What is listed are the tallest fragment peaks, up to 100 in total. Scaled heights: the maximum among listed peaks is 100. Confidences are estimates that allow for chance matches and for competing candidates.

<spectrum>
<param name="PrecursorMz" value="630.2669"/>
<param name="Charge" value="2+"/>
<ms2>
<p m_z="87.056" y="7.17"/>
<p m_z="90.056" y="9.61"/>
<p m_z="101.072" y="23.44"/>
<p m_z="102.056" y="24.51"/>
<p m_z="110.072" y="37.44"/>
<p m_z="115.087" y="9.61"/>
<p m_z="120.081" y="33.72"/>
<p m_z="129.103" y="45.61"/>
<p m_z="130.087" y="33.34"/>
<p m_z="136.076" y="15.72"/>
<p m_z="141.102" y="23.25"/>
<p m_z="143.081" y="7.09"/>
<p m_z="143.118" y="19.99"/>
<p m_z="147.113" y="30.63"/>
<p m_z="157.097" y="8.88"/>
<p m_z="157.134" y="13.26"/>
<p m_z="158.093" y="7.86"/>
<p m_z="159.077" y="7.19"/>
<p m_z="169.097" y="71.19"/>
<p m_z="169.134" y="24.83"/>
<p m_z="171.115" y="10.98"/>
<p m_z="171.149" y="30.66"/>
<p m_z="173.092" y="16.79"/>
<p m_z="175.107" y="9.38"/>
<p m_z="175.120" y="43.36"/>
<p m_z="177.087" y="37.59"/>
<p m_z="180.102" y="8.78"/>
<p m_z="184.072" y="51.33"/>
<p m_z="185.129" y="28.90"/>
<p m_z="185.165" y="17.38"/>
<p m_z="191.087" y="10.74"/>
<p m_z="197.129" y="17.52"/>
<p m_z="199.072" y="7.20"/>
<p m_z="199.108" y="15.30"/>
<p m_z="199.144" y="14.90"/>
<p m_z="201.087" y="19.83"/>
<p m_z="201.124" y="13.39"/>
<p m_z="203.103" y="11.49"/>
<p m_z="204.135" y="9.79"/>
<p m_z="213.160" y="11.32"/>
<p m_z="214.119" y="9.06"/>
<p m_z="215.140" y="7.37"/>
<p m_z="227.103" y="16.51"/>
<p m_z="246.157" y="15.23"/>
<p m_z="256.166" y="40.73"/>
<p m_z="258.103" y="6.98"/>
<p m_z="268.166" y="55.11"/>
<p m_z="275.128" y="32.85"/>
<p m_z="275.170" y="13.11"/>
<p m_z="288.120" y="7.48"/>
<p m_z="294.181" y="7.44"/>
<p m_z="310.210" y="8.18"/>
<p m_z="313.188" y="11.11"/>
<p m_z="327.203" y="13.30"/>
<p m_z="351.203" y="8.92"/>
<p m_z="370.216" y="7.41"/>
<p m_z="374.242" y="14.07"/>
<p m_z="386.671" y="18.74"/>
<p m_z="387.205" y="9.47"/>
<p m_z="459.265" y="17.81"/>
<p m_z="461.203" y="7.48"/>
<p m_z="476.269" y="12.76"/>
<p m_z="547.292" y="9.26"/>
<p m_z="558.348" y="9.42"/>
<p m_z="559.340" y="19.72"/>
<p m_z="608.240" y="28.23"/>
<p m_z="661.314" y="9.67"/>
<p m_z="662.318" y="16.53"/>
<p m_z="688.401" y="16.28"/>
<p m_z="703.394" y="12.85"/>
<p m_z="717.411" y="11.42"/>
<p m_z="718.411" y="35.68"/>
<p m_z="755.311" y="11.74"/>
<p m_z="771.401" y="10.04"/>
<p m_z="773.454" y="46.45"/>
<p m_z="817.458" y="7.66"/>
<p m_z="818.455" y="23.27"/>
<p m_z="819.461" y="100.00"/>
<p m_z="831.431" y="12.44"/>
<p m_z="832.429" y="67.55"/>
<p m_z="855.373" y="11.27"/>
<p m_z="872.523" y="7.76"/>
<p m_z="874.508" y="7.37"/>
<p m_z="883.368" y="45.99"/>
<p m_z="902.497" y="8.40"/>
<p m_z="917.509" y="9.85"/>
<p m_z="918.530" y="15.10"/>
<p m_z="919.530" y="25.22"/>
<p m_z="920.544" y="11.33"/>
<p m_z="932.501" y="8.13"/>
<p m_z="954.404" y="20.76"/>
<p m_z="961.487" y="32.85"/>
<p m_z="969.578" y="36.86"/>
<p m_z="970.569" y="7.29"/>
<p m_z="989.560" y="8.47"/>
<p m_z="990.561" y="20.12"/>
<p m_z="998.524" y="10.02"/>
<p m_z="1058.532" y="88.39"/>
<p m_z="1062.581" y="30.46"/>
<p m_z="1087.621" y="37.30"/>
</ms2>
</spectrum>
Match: HHWM[+15.9949]FQAESA (prob. 0.90)
PTMs: oxidation on M4
Elemental formula: C56H74N16O16S
Backbone bonds with an ion: 8 of 9
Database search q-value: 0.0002
Protein: DNA protection during starvation protein (dps, A0ABY3YXL0)
Organism: Streptomyces rimosus
Ions assigned: 90.056 y_1; 177.087 y_2; 275.128 b_2; 461.203 b_3; 608.240 b_4; 755.311 b_5; 883.368 b_6; 954.404 b_7; 159.077 y_2-18; 288.120 y_3-18; 855.373 a_6; 101.072 Q immonium; 102.056 E immonium; 110.072 H immonium; 120.081 F immonium

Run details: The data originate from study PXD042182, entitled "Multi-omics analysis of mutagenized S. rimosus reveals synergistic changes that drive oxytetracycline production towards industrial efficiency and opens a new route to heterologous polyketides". Sample species: Streptomyces rimosus subsp. rimosus. The proteins were cleaved with trypsin. Run on Q Exactive HF. Multiply charged fragments may be listed at their singly charged m/z, since the data were charge-deconvoluted.